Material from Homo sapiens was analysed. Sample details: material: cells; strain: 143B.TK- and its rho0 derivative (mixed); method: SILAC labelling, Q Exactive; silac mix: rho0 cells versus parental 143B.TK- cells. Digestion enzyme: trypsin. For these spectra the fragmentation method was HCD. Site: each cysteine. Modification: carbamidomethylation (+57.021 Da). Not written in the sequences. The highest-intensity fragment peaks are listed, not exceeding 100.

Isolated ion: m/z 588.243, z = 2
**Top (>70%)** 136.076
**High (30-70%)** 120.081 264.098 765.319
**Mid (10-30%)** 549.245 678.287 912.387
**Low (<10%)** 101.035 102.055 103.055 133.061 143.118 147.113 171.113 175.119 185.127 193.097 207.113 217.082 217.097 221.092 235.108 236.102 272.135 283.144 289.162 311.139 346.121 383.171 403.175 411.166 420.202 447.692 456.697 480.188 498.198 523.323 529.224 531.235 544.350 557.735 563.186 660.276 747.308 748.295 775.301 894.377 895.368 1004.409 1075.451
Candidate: (carb)-GYFSEEMNR (prob. 99%)
Calculated monoisotopic mass: 1174.4713 Da | Intensity explained: 92% | Bonds covered: 8 of 8 | Protein match: Plectin (PLEC, Q15149) | Neutral mass: 1174.471 Da | Stretches of unproven order: none
Labelled peaks: b1 101.035 | imm. E 102.055 | imm. F 120.081 | imm. Y 136.076 | y1 175.119 | internal FS-CO 207.113 | internal SE 217.082 | internal FS-H2O 217.097 | internal FS 235.108 | a2 236.102 | b2 264.098 | y2-NH3 272.135 | internal YF-CO 283.144 | y2 289.162 | internal YF 311.139 | internal SEE 346.121 | a3 383.171 | y3-NH3 403.175 | b3 411.166 | y3 420.202 | y7-H2O^2+ 447.692 | y7^2+ 456.697 | b4-H2O 480.188 | b4 498.198 | y8-H2O^2+ 529.224 | y4-H2O 531.235 | y4 549.245 | y5-H2O 660.276 | y5 678.287 | y6-H2O 747.308 | y6-NH3 748.295 | y6 765.319 | y7-H2O 894.377 | y7-NH3 895.368 | y7 912.387 | y8 1075.451